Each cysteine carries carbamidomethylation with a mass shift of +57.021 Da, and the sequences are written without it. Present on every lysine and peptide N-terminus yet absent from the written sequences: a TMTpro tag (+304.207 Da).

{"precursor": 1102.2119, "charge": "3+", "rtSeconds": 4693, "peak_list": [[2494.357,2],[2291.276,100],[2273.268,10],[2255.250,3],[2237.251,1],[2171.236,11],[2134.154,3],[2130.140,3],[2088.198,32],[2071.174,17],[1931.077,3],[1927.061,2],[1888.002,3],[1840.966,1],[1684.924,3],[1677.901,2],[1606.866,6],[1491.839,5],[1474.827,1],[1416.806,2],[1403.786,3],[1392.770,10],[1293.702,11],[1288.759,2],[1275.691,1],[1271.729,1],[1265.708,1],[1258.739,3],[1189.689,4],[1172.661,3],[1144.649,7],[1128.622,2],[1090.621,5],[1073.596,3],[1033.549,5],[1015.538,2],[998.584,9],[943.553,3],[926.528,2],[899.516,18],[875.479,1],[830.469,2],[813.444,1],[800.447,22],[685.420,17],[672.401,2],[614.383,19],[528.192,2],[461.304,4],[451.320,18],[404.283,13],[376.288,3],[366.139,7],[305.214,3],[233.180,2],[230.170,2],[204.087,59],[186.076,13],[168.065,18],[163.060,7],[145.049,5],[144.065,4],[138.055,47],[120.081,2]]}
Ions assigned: {"451.320": "y1 +K", "614.383": "y2 +Y", "685.420": "y3 +A", "800.447": "y4 +D", "899.516": "y5 +V", "998.584": "y6 +V", "1258.739": "y8 +LF", "1416.806": "y10 +GT", "1684.924": "y13 +GPN", "404.283": "b1 +V", "461.304": "b2 +G", "672.401": "b4 +PN", "830.469": "b6 +GT", "943.553": "b7 +L", "1090.621": "b8 +F", "1189.689": "b9 +V", "1288.759": "b10 +V", "1403.786": "b11 +D", "1474.827": "b12 +A", "1128.622": "y7-NH3", "813.444": "b6-NH3", "926.528": "b7-NH3", "1073.596": "b8-NH3", "1172.661": "b9-NH3", "1271.729": "b10-NH3", "376.288": "a1", "138.055": "HexNAc fragment", "144.065": "HexNAc fragment", "168.065": "HexNAc-2H2O", "186.076": "HexNAc-H2O", "204.087": "HexNAc", "366.139": "HexHexNAc", "528.192": "Hex2HexNAc", "2088.198": "Y0", "2291.276": "Y1", "2494.357": "Y2", "120.081": "imm. F", "305.214": "tag ion"}
Leading candidate: VGPN(+1216.42)GTLFVVDAYK (prob. 0.90)
Formula: C131[13C]14H232N20[15N]4O61
Calculated monoisotopic mass: 3303.6141 Da
Share of listed intensity explained: 79%
Protein: Adipocyte plasma membrane-associated protein (Apmap, Q7TP48)
Residues: 117-130
Organism: Rattus norvegicus
Observed mass: 3303.614 Da
Order not shown by the fragments: P3-N4, G5-T6

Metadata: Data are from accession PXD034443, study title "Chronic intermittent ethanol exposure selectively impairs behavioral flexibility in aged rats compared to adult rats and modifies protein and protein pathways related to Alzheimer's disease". organism=Rattus norvegicus. Sample conditions: material: hippocampus; time: aged (70 weeks old at start); tmt mix: ethanol gavage and water gavage rats; fraction: 9. Proteolysis was carried out with trypsin. Instrument used: Q Exactive HF.